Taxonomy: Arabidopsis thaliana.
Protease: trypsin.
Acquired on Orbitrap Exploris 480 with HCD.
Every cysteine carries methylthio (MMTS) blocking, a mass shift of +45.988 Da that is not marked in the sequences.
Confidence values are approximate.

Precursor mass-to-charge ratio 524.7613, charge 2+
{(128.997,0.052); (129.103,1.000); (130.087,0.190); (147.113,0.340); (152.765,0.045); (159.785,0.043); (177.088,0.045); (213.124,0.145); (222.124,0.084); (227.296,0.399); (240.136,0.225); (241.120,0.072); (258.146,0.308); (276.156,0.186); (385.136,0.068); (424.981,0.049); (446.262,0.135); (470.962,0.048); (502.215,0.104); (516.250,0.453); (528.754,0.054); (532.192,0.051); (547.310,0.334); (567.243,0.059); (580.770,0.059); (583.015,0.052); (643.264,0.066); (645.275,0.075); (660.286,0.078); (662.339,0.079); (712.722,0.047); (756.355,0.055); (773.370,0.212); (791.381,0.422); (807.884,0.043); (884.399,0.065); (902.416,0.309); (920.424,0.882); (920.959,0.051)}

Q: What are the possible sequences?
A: KEEDTGLEK
Confidence: 99%
Other candidates: none found

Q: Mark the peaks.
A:
129.10: y(1)-H2O
920.42: y(8)
516.25: precursor-NH3(2+)
791.38: y(7)
147.11: y(1)
547.31: y(5)
902.42: b(8)
258.15: b(2)
240.14: b(2)-H2O
773.37: b(7)
130.09: y(1)-NH3
276.16: y(2)
446.26: y(4)
502.22: b(4)
662.34: y(6)
660.29: b(6)
241.12: b(2)-NH3
643.26: b(6)-NH3
884.40: b(8)-H2O

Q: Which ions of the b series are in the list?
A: b2, b4, b6, b7 and b8.

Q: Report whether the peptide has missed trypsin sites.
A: 1 in total, after K1.

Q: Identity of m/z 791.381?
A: The ion observed at m/z 791.381 is y(7). It represents the last 7 residues (EDTGLEK), charge 1+.

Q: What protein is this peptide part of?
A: DEK domain-containing chromatin-associated protein 4 (DEK4, F4K4Y5), residues 46 to 54; it is shared, with other genes numbering 4.